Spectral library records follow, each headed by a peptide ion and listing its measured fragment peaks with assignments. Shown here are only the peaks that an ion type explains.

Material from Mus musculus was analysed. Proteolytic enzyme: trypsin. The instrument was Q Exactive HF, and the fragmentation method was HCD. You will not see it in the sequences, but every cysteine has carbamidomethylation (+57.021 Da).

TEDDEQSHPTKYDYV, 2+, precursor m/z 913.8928
{110.072, 25} (H immonium), {136.076, 100} (Y immonium),
{199.108, 11} (int. PT), {203.067, 7} (int. DD-CO),
{203.103, 96} (a2), {225.099, 7} (int. SH),
{230.151, 9} (int. TK), {231.062, 8} (int. DD),
{231.098, 61} (b2), {235.119, 16} (int. HP),
{245.077, 7} (int. ED), {251.103, 41} (int. YD-CO),
{279.098, 24} (int. YD), {281.150, 46} (y2),
{309.193, 6} (int. PTK-H2O), {327.203, 20} (int. PTK),
{328.114, 6} (b3-H2O), {342.094, 12} (int. EDD-H2O),
{346.125, 26} (b3), {353.157, 6} (int. QSH),
{360.104, 14} (int. EDD), {407.193, 7} (int. KYD),
{443.141, 11} (b4-H2O), {461.152, 14} (b4),
{490.267, 17} (int. PTKY), {570.256, 6} (int. KYDY),
{572.184, 9} (b5-H2O), {590.195, 15} (b5),
{605.294, 36} (int. PTKYD), {687.335, 9} (y5),
{700.243, 7} (b6-H2O), {768.357, 31} (int. PTKYDY),
{773.819, 10} (b13²⁺), {805.283, 12} (b7),
{867.424, 7} (y7-H2O), {885.437, 45} (y7),
{924.335, 20} (b8-H2O), {942.349, 28} (b8),
{1109.523, 8} (y9)
How sure: 99%

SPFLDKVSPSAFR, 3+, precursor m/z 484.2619
{120.081, 100} (F immonium), {157.097, 22} (a2),
{175.119, 14} (y1), {185.092, 11} (b2),
{332.160, 4} (b3), {393.225, 6} (y3),
{480.257, 15} (y4), {577.310, 25} (y5),
{664.341, 26} (y6), {763.411, 15} (y7),
{1006.530, 5} (y9)
How sure: 99%

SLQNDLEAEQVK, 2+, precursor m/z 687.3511
{129.103, 30} (y1-H2O), {130.087, 13} (y1-NH3),
{147.113, 21} (y1), {173.129, 100} (a2),
{200.140, 4} (int. QV-CO), {201.087, 7} (int. EA),
{201.124, 27} (b2), {228.134, 5} (int. QV),
{240.098, 6} (int. EQ-H2O), {242.150, 4} (int. LQ),
{243.109, 7} (int. QN), {246.181, 11} (y2),
{258.109, 7} (int. EQ), {311.135, 6} (int. AEQ-H2O),
{329.146, 8} (int. AEQ), {329.183, 5} (b3),
{343.162, 7} (int. NDL), {356.229, 4} (y3-H2O),
{357.214, 10} (y3-NH3), {358.136, 6} (int. QND),
{374.240, 9} (y3), {503.284, 5} (y4),
{574.321, 20} (y5), {703.362, 14} (y6),
{816.452, 4} (y7), {931.470, 7} (y8),
{1045.517, 8} (y9)
How sure: 99%